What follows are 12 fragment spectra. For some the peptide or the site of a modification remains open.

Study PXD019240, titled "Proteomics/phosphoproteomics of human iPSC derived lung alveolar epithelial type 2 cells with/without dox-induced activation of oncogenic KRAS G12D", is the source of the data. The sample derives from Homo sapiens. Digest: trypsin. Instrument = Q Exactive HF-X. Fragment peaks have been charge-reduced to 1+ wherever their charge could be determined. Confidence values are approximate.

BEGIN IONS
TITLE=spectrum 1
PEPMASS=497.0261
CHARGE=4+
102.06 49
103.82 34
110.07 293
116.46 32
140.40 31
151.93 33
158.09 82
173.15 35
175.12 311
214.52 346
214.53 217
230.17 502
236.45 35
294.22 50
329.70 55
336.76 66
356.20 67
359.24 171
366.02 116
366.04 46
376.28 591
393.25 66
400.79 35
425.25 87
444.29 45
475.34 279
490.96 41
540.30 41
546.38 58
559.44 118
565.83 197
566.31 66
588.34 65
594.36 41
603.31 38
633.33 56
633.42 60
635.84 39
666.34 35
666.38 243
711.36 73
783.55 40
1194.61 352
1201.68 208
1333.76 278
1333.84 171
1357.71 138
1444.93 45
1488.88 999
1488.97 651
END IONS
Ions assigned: 376.28 y1 | 475.34 y2 | 546.38 y3 | 633.42 y4 | 294.22 b1(2+) | 425.25 b3(2+) | 540.30 b5(2+) | 1194.61 b6 | 633.33 b7(2+) | 711.36 b9-18(2+) | 559.44 a1 | 102.06 immonium E | 230.17 whole tag
What it could be: {"[TMT6plex]-K[TMT6plex]M[Oxidation]DETDASSAVK[TMT6plex]": "confident"}
Formula: C75[13C]12H148N17[15N]3O29S; Calculated monoisotopic mass: 1984.0755 Da; Mass error: -0.1 ppm; Backbone bonds with an ion: 9 of 11; From protein: TAR DNA-binding protein 43 (TARDBP, Q13148); Organism: Homo sapiens; Neutral mass: 1984.075 Da

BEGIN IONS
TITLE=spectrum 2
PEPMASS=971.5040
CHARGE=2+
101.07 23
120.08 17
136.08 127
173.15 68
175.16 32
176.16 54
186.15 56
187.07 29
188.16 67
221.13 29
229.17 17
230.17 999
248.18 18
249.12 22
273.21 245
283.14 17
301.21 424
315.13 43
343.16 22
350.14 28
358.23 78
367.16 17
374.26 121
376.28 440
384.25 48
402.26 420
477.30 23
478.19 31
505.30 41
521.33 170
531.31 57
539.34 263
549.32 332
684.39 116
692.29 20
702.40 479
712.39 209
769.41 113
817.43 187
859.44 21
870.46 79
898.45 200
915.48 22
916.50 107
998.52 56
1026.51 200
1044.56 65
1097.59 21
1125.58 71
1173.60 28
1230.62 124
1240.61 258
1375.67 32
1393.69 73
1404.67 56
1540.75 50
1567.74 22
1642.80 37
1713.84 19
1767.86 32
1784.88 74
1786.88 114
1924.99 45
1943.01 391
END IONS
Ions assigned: 376.28 y1 | 539.34 y2 | 702.40 y3 | 817.43 y4 | 916.50 y5 | 1044.56 y6 | 1173.60 y7 | 1230.62 y8 | 1393.69 y9 | 1540.75 y10 | 301.21 b1 | 402.26 b2 | 549.32 b3 | 712.39 b4 | 769.41 b5 | 898.45 b6 | 1026.51 b7 | 1125.58 b8 | 1240.61 b9 | 684.39 y3-18 | 1375.67 y9-18 | 384.25 b2-18 | 531.31 b3-18 | 273.21 a1 | 374.26 a2 | 521.33 a3 | 870.46 a6 | 998.52 a7 | 1097.59 a8 | 187.07 GE internal | 221.13 TF-28 internal | 249.12 TF internal | 315.13 GEQ internal | 343.16 QVD internal | 350.14 YGE internal | 478.19 YGEQ internal | 101.07 immonium Q | 120.08 immonium F | 136.08 immonium Y | 230.17 whole tag
What it could be: {"[TMT6plex]-ATFYGEQVDYYK[TMT6plex]": "confident"}
Formula: C86[13C]8H134N16[15N]2O26; Calculated monoisotopic mass: 1940.9926 Da; Mass error: +0.4 ppm; Backbone bonds with an ion: 11 of 11; From protein: Ras GTPase-activating-like protein IQGAP1 (IQGAP1, P46940); Organism: Homo sapiens; Neutral mass: 1940.993 Da

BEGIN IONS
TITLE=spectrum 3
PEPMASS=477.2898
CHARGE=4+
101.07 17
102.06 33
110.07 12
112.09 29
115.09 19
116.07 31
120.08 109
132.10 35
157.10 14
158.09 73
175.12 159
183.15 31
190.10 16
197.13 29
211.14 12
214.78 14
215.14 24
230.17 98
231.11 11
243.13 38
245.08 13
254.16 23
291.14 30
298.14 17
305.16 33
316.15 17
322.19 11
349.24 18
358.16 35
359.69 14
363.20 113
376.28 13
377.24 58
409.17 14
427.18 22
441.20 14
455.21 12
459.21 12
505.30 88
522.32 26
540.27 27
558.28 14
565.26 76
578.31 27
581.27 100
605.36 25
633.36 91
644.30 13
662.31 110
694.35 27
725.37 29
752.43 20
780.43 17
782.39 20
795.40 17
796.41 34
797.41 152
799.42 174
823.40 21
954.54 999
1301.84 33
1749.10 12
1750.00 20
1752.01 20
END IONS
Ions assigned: 175.12 y1 | 1301.84 b5 | 158.09 y1-17 | 102.06 immonium E | 112.09 immonium R-17 | 120.08 immonium F | 230.17 whole tag
What it could be: {"[TMT6plex]-K[TMT6plex]K[TMT6plex]LEDEFPGR": "tentative"}
Neutral mass: 1905.130 Da

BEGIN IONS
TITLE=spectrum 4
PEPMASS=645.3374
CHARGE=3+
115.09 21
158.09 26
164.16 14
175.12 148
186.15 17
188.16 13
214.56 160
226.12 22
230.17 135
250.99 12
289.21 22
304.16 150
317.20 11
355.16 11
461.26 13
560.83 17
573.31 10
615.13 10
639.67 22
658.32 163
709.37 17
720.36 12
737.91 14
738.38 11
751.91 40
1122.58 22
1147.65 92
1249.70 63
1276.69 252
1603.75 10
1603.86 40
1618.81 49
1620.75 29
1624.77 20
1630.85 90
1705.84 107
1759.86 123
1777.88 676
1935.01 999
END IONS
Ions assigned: 175.12 y1 | 304.16 y2 | 658.32 y5 | 317.20 b1 | 461.26 b3 | 1147.65 b9 | 1276.69 b10 | 1630.85 b13 | 158.09 y1-17 | 289.21 a1 | 639.67 precursor-17(3+) | 355.16 EPQ internal | 230.17 whole tag
What it could be: {"[TMT6plex]-SGSGGGSAK[TMT6plex]EPQEER": "fairly confident"}
Formula: C73[13C]8H134N22[15N]2O30; Calculated monoisotopic mass: 1932.9907 Da; Mass error: -0.2 ppm; Backbone bonds with an ion: 6 of 14; From protein: Serine/threonine-protein kinase WNK1 (WNK1, Q9H4A3); Organism: Homo sapiens; Neutral mass: 1932.990 Da

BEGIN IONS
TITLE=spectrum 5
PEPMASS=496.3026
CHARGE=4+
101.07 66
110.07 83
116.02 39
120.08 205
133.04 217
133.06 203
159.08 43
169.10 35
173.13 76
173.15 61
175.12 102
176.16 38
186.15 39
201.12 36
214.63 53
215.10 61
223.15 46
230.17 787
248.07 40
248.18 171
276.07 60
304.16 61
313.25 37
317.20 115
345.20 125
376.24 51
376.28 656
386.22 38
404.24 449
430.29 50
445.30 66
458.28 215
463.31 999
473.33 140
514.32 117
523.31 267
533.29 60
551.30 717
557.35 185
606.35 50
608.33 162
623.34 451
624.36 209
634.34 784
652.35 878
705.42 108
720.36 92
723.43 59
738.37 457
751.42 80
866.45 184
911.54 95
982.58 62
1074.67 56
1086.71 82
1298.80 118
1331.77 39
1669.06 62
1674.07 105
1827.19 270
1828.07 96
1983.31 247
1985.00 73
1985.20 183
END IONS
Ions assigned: 376.28 y1 | 473.33 y2 | 345.20 b1 | 458.28 b2 | 557.35 b3 | 317.20 a1 | 430.29 a2 | 101.07 immonium Q | 230.17 whole tag
What it could be: {"[TMT6plex]-DLVQPDK[TMT6plex]PASPK[TMT6plex]": "fairly confident"}
Formula: C81[13C]12H155N18[15N]3O25; Calculated monoisotopic mass: 1981.1817 Da; Mass error: -0.2 ppm; Backbone bonds with an ion: 5 of 11; From protein: Zinc finger CCCH domain-containing protein 14 (ZC3H14, Q6PJT7); Organism: Homo sapiens; Neutral mass: 1981.181 Da

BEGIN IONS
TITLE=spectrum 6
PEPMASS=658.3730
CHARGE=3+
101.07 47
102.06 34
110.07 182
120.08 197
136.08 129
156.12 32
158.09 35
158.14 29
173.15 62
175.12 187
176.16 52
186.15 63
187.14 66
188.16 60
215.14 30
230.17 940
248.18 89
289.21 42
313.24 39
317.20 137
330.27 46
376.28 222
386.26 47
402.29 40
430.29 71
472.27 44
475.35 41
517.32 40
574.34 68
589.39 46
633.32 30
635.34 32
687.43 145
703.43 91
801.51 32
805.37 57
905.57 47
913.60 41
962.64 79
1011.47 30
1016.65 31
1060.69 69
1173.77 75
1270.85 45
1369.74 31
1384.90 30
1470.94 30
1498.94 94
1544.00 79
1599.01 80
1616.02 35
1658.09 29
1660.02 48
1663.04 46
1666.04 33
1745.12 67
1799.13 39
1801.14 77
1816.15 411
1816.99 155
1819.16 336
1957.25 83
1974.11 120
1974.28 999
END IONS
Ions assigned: 175.12 y1 | 962.64 y6 | 472.27 b3 | 635.34 b4 | 1011.47 b7 | 158.09 y1-17 | 101.07 immonium Q | 120.08 immonium F | 136.08 immonium Y | 230.17 whole tag
What it could be: {"[TMT6plex]-GGQYFNDK[TMT6plex]FIGLR": "fairly confident"}
Formula: C86[13C]8H143N21[15N]2O23; Calculated monoisotopic mass: 1972.0936 Da; Mass error: +1.8 ppm; Backbone bonds with an ion: 4 of 12; From protein: Synaptic vesicle glycoprotein 2A (SV2A, Q7L0J3); Organism: Homo sapiens; Neutral mass: 1972.097 Da

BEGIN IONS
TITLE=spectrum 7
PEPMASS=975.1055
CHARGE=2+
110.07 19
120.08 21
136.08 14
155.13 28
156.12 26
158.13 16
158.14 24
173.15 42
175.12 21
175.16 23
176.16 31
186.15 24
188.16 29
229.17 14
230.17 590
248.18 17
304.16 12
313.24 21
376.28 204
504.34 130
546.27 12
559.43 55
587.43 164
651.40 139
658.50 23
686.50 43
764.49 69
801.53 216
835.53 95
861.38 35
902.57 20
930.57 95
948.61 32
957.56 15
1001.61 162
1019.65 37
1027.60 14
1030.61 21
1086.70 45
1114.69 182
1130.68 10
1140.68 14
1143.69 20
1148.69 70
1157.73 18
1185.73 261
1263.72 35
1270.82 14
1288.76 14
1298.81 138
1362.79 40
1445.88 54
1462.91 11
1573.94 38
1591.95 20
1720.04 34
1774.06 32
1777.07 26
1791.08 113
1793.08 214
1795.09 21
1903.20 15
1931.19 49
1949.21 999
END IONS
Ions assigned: 376.28 y1 | 504.34 y2 | 651.40 y3 | 764.49 y4 | 835.53 y5 | 948.61 y6 | 1019.65 y7 | 1148.69 y8 | 1263.72 y9 | 1362.79 y10 | 587.43 b1 | 686.50 b2 | 801.53 b3 | 930.57 b4 | 1001.61 b5 | 1114.69 b6 | 1185.73 b7 | 1298.81 b8 | 1445.88 b9 | 1573.94 b10 | 1130.68 y8-18 | 559.43 a1 | 658.50 a2 | 902.57 a4 | 1086.70 a6 | 1157.73 a7 | 1270.82 a8 | 1949.21 precursor | 120.08 immonium F | 230.17 whole tag
What it could be: {"[TMT6plex]-K[TMT6plex]VDEAIALFQK[TMT6plex]": "confident"}
Formula: C82[13C]12H156N17[15N]3O23; Calculated monoisotopic mass: 1948.1966 Da; Mass error: -0.1 ppm; Backbone bonds with an ion: 10 of 10; From protein: Valine--tRNA ligase (VARS1, P26640); Organism: Homo sapiens; Neutral mass: 1948.196 Da

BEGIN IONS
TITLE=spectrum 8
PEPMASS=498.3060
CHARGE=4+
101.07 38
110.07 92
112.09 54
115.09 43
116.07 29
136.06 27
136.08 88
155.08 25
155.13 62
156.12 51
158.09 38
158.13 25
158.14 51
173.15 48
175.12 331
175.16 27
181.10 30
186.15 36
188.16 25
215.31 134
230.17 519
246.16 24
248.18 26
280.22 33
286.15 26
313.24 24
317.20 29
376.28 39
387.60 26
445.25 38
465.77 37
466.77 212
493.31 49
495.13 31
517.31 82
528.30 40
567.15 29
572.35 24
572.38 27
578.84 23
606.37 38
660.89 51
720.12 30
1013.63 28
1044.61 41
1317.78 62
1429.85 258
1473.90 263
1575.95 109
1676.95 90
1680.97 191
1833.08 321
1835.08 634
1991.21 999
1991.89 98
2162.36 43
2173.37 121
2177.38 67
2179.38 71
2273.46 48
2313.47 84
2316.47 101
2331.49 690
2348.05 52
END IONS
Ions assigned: 175.12 y1 | 517.31 y4 | 317.20 b1 | 1473.90 b7 | 158.09 y1-17 | 286.15 y2-17 | 101.07 immonium Q | 112.09 immonium R-17 | 230.17 whole tag
What it could be: {"[TMT6plex]-SK[TMT6plex]QK[TMT6plex]AQDTLQR": "fairly confident"}
Formula: C77[13C]12H155N22[15N]3O25; Calculated monoisotopic mass: 1989.1940 Da; Mass error: +0.5 ppm; Backbone bonds with an ion: 3 of 10; From protein: CCAAT/enhancer-binding protein gamma (CEBPG, P53567); Organism: Homo sapiens; Neutral mass: 1989.195 Da

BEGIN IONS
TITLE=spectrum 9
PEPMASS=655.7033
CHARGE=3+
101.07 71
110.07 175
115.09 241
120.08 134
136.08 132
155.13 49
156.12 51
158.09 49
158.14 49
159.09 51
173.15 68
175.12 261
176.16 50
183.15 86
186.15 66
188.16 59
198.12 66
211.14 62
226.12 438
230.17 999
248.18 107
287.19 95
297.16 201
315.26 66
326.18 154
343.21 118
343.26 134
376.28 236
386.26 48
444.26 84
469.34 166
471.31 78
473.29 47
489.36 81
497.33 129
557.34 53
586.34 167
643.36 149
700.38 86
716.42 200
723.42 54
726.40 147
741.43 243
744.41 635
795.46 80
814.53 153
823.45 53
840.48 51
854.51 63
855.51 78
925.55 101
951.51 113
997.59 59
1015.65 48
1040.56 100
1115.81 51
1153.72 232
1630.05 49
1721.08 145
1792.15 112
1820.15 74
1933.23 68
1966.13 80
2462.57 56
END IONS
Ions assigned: 175.12 y1 | 343.21 y3 | 444.26 y4 | 557.34 y5 | 741.43 y7 | 854.51 y8 | 925.55 y9 | 343.26 b1 | 471.31 b2 | 586.34 b3 | 643.36 b4 | 744.41 b5 | 1040.56 b8 | 158.09 y1-17 | 326.18 y3-17 | 723.42 y7-18 | 726.40 b5-18 | 823.45 b6-18 | 951.51 b7-18 | 315.26 a1 | 716.42 a5 | 297.16 PQA internal | 101.07 immonium Q | 230.17 whole tag
What it could be: {"[TMT6plex]-LQDGTPQAALSPLTPAR": "confident"}
Formula: C83[13C]4H146N23[15N]O27; Calculated monoisotopic mass: 1964.0894 Da; Mass error: -0.7 ppm; Backbone bonds with an ion: 12 of 16; From protein: Smoothelin (SMTN, P53814); Organism: Homo sapiens; Neutral mass: 1964.088 Da

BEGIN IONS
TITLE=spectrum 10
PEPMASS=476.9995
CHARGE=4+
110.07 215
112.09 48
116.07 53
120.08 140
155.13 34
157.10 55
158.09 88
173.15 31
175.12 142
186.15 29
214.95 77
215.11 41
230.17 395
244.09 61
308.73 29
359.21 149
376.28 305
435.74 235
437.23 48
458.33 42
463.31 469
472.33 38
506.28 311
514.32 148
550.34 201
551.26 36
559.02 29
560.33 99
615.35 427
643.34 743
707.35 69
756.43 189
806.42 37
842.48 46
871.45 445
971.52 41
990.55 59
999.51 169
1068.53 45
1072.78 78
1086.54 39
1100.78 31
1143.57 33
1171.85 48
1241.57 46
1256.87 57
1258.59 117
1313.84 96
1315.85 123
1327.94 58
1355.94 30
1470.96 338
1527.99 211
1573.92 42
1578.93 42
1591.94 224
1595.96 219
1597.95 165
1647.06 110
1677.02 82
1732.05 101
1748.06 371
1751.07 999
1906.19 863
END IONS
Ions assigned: 376.28 y1 | 463.31 y2 | 550.34 y3 | 359.21 b1 | 506.28 b2 | 643.34 b3 | 756.43 b4 | 435.74 b5(2+) | 999.51 b6 | 1086.54 b7 | 1143.57 b8 | 1258.59 b9 | 1068.53 b7-18 | 1241.57 b9-17 | 615.35 a3 | 971.52 a6 | 110.07 immonium H | 120.08 immonium F | 230.17 whole tag
What it could be: {"[TMT6plex]-EFHLNESGDPSSK[TMT6plex]": "confident"}
Formula: C77[13C]8H131N19[15N]2O28; Calculated monoisotopic mass: 1903.9682 Da; Mass error: +0.4 ppm; Backbone bonds with an ion: 12 of 12; Neutral mass: 1903.969 Da

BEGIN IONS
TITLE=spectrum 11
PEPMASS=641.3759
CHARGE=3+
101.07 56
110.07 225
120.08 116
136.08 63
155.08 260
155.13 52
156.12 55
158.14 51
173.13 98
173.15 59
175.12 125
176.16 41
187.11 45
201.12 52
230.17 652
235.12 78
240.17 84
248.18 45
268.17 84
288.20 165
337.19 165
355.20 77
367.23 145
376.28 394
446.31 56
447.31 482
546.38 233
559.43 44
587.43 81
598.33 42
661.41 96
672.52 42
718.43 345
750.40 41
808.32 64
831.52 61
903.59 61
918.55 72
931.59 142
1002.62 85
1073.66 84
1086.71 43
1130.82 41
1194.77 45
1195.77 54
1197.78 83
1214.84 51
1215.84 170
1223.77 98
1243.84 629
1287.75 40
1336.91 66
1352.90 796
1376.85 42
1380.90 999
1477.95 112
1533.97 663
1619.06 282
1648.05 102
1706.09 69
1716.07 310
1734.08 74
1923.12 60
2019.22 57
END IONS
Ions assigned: 376.28 y1 | 750.40 y4 | 587.43 b1 | 931.59 b4 | 1002.62 b5 | 1073.66 b6 | 1287.75 b8 | 559.43 a1 | 672.52 a2 | 903.59 a4 | 230.17 whole tag
What it could be: {"[TMT6plex]-K[TMT6plex]IAC[Carbamidomethyl]AAVDC[Carbamidomethyl]VK[TMT6plex]": "fairly confident"}
Formula: C75[13C]12H151N18[15N]3O22S2; Calculated monoisotopic mass: 1921.1098 Da; Mass error: -2.0 ppm; Backbone bonds with an ion: 7 of 10; From protein: Protein disulfide-isomerase A5 (PDIA5, Q14554); Organism: Homo sapiens; Neutral mass: 1921.106 Da

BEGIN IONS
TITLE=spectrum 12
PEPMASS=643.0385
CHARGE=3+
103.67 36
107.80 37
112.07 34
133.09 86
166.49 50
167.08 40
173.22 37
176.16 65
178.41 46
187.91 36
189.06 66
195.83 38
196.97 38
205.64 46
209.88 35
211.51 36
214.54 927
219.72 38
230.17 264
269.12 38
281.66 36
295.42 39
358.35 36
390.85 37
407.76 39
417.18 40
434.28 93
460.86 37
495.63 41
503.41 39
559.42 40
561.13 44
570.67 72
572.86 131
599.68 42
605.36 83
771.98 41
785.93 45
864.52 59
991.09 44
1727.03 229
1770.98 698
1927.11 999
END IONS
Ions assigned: 572.86 y7(2+) | 771.98 y10(2+) | 1727.03 y12 | 605.36 y13(3+) | 1927.11 precursor | 230.17 whole tag
What it could be: {"[Acetyl]-ASPSLERPEK[TMT6plex]GAGK[TMT6plex]": "tentative"}
Neutral mass: 1926.094 Da